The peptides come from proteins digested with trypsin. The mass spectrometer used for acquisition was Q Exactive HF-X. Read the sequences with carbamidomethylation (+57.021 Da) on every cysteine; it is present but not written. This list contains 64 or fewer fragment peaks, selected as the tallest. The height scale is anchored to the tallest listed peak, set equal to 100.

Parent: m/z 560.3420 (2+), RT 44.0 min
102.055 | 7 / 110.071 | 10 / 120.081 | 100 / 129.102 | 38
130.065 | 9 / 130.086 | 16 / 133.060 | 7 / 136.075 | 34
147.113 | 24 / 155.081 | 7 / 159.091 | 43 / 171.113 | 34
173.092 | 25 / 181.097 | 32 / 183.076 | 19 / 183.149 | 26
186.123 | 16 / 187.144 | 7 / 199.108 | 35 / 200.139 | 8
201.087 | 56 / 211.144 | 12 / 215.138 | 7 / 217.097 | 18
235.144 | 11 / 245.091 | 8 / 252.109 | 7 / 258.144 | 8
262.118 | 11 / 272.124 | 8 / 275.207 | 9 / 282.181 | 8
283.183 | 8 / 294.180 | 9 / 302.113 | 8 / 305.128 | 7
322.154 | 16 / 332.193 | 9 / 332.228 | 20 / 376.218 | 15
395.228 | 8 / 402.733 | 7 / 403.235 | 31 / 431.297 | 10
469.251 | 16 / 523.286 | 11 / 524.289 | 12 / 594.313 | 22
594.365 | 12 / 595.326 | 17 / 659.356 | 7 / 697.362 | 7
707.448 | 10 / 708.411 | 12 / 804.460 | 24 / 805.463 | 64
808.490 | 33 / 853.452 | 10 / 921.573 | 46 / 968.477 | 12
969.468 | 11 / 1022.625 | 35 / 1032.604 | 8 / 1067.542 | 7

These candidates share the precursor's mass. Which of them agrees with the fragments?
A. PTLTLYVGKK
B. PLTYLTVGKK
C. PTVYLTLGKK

A = PTLTLYVGKK. Match counts for b and y ions: 10 for A, 7 for B and 6 for C.

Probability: 0.99
Annotated peaks: 921.573 [y(8)+], 129.102 [y(1)-H2O+], 199.108 [b(2)+], 1022.625 [y(9)+], 136.075 [imm(Y)], 171.113 [a(2)+], 808.490 [y(7)+], 181.097 [b(2)-H2O+], 147.113 [y(1)+], 332.228 [y(3)+], 130.086 [y(1)-NH3+], 594.365 [y(5)+], 707.448 [y(6)+], 431.297 [y(4)+], 294.180 [b(3)-H2O+], 275.207 [y(2)+], 395.228 [b(4)-H2O+]